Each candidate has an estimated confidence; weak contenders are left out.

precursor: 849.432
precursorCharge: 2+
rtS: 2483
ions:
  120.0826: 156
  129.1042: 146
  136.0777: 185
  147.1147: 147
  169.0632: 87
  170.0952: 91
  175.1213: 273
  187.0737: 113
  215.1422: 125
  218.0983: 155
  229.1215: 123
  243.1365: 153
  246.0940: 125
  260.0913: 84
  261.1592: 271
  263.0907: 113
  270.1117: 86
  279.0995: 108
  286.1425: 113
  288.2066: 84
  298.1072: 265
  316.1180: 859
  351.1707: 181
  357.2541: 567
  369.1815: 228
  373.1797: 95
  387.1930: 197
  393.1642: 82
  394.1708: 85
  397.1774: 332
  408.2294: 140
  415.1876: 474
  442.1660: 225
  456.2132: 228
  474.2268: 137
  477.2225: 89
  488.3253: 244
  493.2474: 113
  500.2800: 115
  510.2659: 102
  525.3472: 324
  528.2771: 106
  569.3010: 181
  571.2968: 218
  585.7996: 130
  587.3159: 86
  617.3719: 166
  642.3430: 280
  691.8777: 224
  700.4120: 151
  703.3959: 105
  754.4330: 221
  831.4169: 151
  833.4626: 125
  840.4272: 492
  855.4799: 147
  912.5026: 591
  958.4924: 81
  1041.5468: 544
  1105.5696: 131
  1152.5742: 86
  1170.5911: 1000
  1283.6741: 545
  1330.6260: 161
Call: EGEVIEEGTHESLLR
Chance of being right: 0.99
PTMs: none | Elemental formula: C71H116N20O28 | Explained intensity: 60% | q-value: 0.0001 | Protein: ABC transporter ATP-binding protein (RAK27_02125, A0AAW9JZ84) | Protein's organism: Carnobacterium maltaromaticum | Observed mass: 1696.849 Da
Peak identities: b2-H2O+ 169.0632, y1+ 175.1213, b2+ 187.0737, internal-IE-CO 215.1422, internal-EV 229.1215, internal-IE 243.1365, internal-GEV 286.1425, y2+ 288.2066, b3-H2O+ 298.1072, b3+ 316.1180, a4+ 387.1930, b4-H2O+ 397.1774, b4+ 415.1876, y4+ 488.3253, a5+ 500.2800, b5-H2O+ 510.2659, b5+ 528.2771, y10++ 585.7996, y5+ 617.3719, y11++ 642.3430, y12++ 691.8777, y6+ 754.4330, prec-H2O++ 840.4272, y7+ 855.4799, y8+ 912.5026, y9+ 1041.5468, y10-H2O+ 1152.5742, y10+ 1170.5911, y11+ 1283.6741

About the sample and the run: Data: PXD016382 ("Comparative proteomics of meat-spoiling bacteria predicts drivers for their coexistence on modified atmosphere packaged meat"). Recorded for this sample: material: bacterial cells; medium: meat simulation medium; time: exponential growth phase. Protease: trypsin. Spectra were recorded on Q Exactive HF-X using HCD fragmentation.